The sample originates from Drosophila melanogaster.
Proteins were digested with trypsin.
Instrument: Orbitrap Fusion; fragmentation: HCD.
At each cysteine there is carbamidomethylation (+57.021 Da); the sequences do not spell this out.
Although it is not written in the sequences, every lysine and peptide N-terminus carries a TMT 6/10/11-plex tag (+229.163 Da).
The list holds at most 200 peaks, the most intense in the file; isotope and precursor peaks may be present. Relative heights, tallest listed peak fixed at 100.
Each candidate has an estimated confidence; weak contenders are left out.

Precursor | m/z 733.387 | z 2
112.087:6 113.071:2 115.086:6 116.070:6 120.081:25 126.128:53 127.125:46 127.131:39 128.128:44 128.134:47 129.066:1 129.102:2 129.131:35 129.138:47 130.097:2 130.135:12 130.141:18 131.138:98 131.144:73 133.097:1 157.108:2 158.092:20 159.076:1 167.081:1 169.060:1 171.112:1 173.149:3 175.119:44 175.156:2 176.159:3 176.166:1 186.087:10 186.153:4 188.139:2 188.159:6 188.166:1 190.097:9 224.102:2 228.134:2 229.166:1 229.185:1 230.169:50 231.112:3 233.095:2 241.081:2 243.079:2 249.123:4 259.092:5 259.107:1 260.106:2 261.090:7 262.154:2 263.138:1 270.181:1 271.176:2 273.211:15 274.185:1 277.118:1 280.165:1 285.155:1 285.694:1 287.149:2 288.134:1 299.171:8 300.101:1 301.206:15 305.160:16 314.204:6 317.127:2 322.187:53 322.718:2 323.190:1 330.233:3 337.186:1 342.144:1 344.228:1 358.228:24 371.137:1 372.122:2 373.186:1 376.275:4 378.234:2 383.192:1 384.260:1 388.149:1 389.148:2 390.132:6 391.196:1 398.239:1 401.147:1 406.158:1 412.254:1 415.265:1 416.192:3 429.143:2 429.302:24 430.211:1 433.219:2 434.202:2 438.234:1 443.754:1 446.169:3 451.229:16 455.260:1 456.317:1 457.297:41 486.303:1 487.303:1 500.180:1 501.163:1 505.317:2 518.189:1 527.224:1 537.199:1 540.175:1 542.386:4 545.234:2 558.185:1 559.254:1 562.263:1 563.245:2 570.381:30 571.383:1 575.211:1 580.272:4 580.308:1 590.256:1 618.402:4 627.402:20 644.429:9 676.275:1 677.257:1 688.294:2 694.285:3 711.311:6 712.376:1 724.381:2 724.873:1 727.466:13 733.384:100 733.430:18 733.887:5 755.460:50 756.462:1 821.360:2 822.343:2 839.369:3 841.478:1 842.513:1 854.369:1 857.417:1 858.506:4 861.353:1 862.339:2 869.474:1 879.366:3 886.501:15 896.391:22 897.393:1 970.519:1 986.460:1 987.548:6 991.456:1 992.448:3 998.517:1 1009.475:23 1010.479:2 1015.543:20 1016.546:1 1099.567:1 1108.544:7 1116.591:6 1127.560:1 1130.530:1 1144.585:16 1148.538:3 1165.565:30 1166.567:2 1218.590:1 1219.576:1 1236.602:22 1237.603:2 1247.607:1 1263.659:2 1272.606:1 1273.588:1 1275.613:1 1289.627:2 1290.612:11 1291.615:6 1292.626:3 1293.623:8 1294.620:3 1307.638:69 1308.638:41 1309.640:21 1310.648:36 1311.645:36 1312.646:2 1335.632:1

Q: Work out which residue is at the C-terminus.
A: The residue is arginine (R).

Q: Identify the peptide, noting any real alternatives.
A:
- AGVLGQMEEFR - firm

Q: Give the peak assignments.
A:
733.384: p++
131.138: reporter
131.144: reporter
322.187: y2
126.128: reporter
755.460: b6
230.169: tag ion
129.138: reporter
128.134: reporter
127.125: reporter
128.128: reporter
175.119: y1
457.297: b3
127.131: reporter
129.131: reporter
1165.565: y10
570.381: b4
120.081: imm F
429.302: a3
358.228: b2
1009.475: y8
896.391: y7
627.402: b5
1015.543: b8
158.092: y1-NH3
130.141: reporter
1144.585: b9
451.229: y3
305.160: y2-NH3
886.501: b7
301.206: b1
273.211: a1
727.466: a6
130.135: reporter
186.087: int. GQ
299.171: int. LGQ
261.090: int. ME
1108.544: y9
112.087: imm R-NH3
987.548: a8
1116.591: a9
390.132: int. MEE
711.311: y5
733.887: p++ M+1
259.092: int. EE
858.506: a7
580.272: y4
249.123: int. EF-CO
542.386: a4
839.369: y6
879.366: y7-NH3
330.233: a2
446.169: int. GQME
694.285: y5-NH3
1148.538: y10-NH3
992.448: y8-NH3
1166.567: y10 M+1
317.127: int. GQM
822.343: y6-NH3
434.202: y3-NH3
157.108: y1-H2O
372.122: int. MEE-H2O
724.381: p-H2O++
563.245: y4-NH3
233.095: int. ME-CO
241.081: int. EE-H2O
433.219: y3-H2O
243.079: int. ME-H2O
1010.479: y8 M+1
821.360: y6-H2O
260.106: int. QM
389.148: int. QME
259.107: int. EF-H2O
998.517: b8-NH3
869.474: b7-NH3
756.462: b6 M+1
171.112: int. LG
270.181: int. GVL
430.211: int. LGQM
724.873: p-NH3++
897.393: y7 M+1
1127.560: b9-NH3
277.118: int. EF
388.149: int. EEF-H2O
398.239: int. VLGQ
323.190: y2 M+1
562.263: y4-H2O
406.158: int. EEF
571.383: b4 M+1
518.189: int. QMEE
537.199: int. MEEF
991.456: y8-H2O
371.137: int. QME-H2O
1016.546: b8 M+1

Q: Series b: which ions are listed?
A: b1, b2, b3, b4, b5, b6, b7, b8 and b9.

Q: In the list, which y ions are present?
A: y1, y2, y3, y4, y5, y6, y7, y8, y9 and y10.

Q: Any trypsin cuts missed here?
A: The peptide contains none.

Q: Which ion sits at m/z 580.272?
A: m/z 580.272 is assigned as y4, that is, the last 4 residues (EEFR), charge 1+.